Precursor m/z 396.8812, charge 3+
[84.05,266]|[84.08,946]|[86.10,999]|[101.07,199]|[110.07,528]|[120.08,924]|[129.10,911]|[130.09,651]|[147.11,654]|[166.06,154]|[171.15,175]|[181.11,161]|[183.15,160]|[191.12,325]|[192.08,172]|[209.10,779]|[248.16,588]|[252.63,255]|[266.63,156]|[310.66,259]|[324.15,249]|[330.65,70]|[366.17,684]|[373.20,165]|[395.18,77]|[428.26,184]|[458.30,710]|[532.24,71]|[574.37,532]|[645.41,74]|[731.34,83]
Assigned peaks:
y_1 +K	147.11
y_2 +T	248.16
y_4 +PL	458.30
y_9^3+	373.20
b_2 +AH	209.10
b_3 +W	395.18
b_4 +H	532.24
b_4^2+	266.63
b_6 +AQ	731.34
b_6^2+	366.17
y_1-H2O	129.10
y_1-NH3	130.09
a_2	181.11
internal HW	324.15
Q-NH3 immonium	84.05
K-NH3 immonium	84.08
L/I immonium	86.10
Q immonium	101.07
H immonium	110.07
Candidates, best first:
1. AHWHAQPLTK [near certain]
Mods: none | Monoisotopic mass: 1187.6200 Da | Precursor error: +1.5 ppm | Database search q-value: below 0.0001 | Protein: Riboflavin biosynthesis protein (ribF, Q88Q93) | Protein positions: 304-313 | Protein's organism: Pseudomonas putida | Precursor neutral mass: 1187.622 Da | Residues whose order the peaks leave open: A5-Q6, P7-L8

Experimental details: The material is from Pseudomonas putida KT2440. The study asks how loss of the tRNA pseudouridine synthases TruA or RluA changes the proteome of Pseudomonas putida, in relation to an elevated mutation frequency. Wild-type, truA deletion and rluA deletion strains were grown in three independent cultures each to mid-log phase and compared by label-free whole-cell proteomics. Conditions of this sample: strain: PaW85 (KT2440 isogenic); material: whole cells; genotype: truA deletion; medium: M9 glucose + casamino acids; time: mid-log phase. The digestion used trypsin. Spectra were acquired on LTQ Orbitrap XL.